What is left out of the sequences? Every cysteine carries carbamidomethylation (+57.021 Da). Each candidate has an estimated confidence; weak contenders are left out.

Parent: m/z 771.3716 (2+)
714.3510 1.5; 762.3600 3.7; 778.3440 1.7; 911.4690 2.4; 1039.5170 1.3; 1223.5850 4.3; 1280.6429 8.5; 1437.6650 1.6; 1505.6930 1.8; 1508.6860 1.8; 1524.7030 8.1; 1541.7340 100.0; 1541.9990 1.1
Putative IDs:
  NFGPSQSDQVHGIR (90%)
Explained intensity: 13%
Source protein: CUE domain-containing protein (PDIGIT_LOCUS131, A0A9W4U2E6)
Protein positions: 253-266
Precursor neutral mass: 1540.729 Da
Peaks accounted for:
y13++ 714.3510
p-H2O++ 762.3600
y8 911.4690
y9 1039.5170
y12 1280.6429

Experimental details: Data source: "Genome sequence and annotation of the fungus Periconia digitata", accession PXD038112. The sample was prepared from Periconia digitata. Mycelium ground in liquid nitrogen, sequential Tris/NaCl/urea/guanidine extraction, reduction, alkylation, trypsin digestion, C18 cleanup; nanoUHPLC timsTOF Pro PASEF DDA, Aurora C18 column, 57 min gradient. Experimental condition: strain: Y3 (CNCM I-4278); material: mycelium. The digesting enzyme was trypsin. Instrument used: timsTOF Pro.